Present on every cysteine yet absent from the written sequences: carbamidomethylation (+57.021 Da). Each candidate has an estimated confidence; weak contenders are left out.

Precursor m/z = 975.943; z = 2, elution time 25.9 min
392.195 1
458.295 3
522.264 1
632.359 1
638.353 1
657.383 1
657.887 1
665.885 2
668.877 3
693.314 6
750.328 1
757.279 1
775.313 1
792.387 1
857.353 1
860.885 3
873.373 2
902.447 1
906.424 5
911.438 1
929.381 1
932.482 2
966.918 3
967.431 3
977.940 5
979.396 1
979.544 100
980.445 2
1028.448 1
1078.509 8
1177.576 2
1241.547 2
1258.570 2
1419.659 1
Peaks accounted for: 693.314 = y8+, 792.387 = y9+ +V, 906.424 = y10+ +N, 1078.509 = y12+ +TA, 1177.576 = y13+ +V, 860.885 = y18++, 873.373 = b8+, 1258.570 = b12+, 757.279 = b7-NH3+, 1241.547 = b12-NH3+, 967.431 = prec-NH3++
Peptide call: MVGENNEVTANVGGGSSSNK [highly likely, 90%]
Modifications: none
Explained intensity: 20%
Cleavages seen: 6 of 19
Source protein: Chaperone protein ClpC1, chloroplastic (CLPC1, Q9FI56)
Position in protein: 234-253
Observed mass: 1949.871 Da
Order taken from the database: M1-V2, G3-E7, T9-A10, G13-K20

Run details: The sample was sourced from Arabidopsis thaliana. Proteins were subjected to digestion with trypsin. The instrument in this experiment was maXis.